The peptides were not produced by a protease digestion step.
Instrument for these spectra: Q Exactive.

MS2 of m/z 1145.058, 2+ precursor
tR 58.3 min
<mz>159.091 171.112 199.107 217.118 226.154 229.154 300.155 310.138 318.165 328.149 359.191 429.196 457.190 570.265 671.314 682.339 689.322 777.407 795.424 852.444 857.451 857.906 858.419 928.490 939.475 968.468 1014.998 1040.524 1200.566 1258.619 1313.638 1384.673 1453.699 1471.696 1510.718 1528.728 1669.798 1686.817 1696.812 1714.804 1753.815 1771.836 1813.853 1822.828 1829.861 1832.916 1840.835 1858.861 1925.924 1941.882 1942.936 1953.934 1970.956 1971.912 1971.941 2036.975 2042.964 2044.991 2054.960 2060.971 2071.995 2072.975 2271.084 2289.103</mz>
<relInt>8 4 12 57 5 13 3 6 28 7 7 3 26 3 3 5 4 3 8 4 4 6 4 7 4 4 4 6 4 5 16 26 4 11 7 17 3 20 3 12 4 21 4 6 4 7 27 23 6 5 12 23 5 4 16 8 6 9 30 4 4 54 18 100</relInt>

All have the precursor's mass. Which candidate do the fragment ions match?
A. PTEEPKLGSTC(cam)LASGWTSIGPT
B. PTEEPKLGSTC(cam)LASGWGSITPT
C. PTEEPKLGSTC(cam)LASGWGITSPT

B. Count of matched b and y ions: 18 for A, 21 for B and 19 for C.

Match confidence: 99%
Fragment ions:
217.118,y(2)
318.165,y(3)
1832.916,y(18)
199.107,b(2)
328.149,b(3)
457.190,b(4)
682.339,b(6)
795.424,b(7)
852.444,b(8)
939.475,b(9)
1040.524,b(10)
1313.638,b(12)
1384.673,b(13)
1471.696,b(14)
1528.728,b(15)
1714.804,b(16)
857.906,b(16)^2
1771.836,b(17)
1858.861,b(18)
1971.941,b(19)
2072.975,b(20)
310.138,b(3)-H2O
777.407,b(7)-H2O
1453.699,b(14)-H2O
1510.718,b(15)-H2O
1753.815,b(17)-H2O
1840.835,b(18)-H2O
1953.934,b(19)-H2O
171.112,a(2)
300.155,a(3)
429.196,a(4)
1686.817,a(16)
2044.991,a(20)
2289.103,parent
226.154,internal PK
359.191,internal LGST
159.091,imm W